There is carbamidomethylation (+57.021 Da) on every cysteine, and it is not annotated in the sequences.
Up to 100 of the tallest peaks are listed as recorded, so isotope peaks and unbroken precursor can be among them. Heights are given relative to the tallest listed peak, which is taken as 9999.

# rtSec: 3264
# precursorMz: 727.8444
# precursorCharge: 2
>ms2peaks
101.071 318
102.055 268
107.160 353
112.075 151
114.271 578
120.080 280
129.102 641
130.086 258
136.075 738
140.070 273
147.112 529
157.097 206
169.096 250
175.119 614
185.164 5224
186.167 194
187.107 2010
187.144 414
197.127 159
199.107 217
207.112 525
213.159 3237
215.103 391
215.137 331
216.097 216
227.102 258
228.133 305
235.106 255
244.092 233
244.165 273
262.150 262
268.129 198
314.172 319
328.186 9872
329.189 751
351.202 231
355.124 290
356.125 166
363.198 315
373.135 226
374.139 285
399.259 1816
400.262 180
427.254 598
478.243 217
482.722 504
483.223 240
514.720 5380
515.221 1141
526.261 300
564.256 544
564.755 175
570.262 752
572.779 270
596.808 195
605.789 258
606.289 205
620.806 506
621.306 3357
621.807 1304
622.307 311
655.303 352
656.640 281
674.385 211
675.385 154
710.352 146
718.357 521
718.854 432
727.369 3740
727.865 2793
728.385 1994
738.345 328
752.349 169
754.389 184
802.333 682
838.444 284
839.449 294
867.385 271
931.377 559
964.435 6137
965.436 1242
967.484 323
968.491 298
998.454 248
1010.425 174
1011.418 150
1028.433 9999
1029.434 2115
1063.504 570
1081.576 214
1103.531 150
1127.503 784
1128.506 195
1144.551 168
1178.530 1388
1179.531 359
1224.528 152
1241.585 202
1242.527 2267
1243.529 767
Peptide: LVDVPEM[Oxidation]EYTSR
Certainty: confident
Chemical formula: C62H99N15O23S
Error: -1.1 ppm
Matched intensity: 70%
Cleavages seen: 10 of 11
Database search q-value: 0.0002
Source protein: Long-chain-fatty-acid--CoA ligase (AXG93_960s1340, A0A176VG60)
Location: 480-491
Residues whose order the peaks leave open: L1-V2
Matched peaks: immonium E at 102.055; immonium Y at 136.075; y1+ at 175.119; a2+ at 185.164; a2+ isotope at 186.167; internal VD-CO at 187.107; internal VP at 197.127; internal PE-CO at 199.107; b2+ at 213.159; internal VD at 215.103; internal PE at 227.102; y2+ at 262.150; internal VDV at 314.172; b3+ at 328.186; b3+ isotope at 329.189; internal PEM[Oxidation]-H2O at 356.125; y3+ at 363.198; internal PEM[Oxidation] at 374.139; a4+ at 399.259; a4+ isotope at 400.262; b4+ at 427.254; y8-CH4SO++ at 482.722; y8-CH4SO++ isotope at 483.223; y8++ at 514.720; y8++ isotope at 515.221; y4+ at 526.261; y9++ at 564.256; y9++ isotope at 564.755; y5+ at 655.303; y6-CH4SO+ at 738.345; y6+ at 802.333; y7-CH4SO+ at 867.385; y7+ at 931.377; y8-CH4SO+ at 964.435; y8-CH4SO+ isotope at 965.436; y8-H2O+ at 1010.425; y8+ at 1028.433; y8+ isotope at 1029.434; y9-CH4SO+ at 1063.504; y9+ at 1127.503; y9+ isotope at 1128.506; y10-CH4SO+ at 1178.530; y10-CH4SO+ isotope at 1179.531; y10-H2O+ at 1224.528; y10+ at 1242.527; y10+ isotope at 1243.529

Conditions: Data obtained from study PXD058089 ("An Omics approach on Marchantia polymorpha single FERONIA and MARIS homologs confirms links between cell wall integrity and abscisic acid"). Biological source: Marchantia polymorpha. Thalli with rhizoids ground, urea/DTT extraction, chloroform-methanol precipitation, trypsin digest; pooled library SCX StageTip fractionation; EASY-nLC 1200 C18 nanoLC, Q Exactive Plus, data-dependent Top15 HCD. Experimental condition: run type: fraction series; material: thallus with rhizoids; pooled conditions: Tak-1, Tak-2, Mpfer-1, Mpmri-1; extract: strong cation exchange fractionation; fraction: SCX fraction 5. Protein cleavage by trypsin. The peptide ions were fragmented by HCD; the mass spectrometer was Q Exactive Plus.